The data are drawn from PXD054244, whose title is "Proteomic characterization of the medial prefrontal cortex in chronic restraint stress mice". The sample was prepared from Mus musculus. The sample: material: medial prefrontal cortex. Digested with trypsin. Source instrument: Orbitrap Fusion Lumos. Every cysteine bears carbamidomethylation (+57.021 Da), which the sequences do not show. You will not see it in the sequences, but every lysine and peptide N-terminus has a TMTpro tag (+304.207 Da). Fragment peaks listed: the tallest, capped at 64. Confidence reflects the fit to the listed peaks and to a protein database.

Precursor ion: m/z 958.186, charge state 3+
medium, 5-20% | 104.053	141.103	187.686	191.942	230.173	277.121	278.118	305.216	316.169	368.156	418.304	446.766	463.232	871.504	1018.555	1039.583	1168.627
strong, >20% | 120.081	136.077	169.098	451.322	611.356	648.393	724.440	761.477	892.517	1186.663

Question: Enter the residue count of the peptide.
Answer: Residue count: 18.

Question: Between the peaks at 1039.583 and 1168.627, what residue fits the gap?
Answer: The peaks are 129.044 apart, matching glutamate (E) with residue mass 129.043.

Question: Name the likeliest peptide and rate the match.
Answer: LTELMFEQYNIPAFFLCK
Conf.: firm, 99%
Runners-up: none

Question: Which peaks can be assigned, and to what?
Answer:
451.322 y1
611.356 y2
724.440 y3
871.504 y4
1186.663 y7
418.304 b1
648.393 b3
761.477 b4
892.517 b5
1039.583 b6
1168.627 b7
141.103 internal PA-CO
169.098 internal PA
277.121 internal FE
316.169 internal PAF
104.053 imm(M)
120.081 imm(F)
136.077 imm(Y)
305.216 intact tag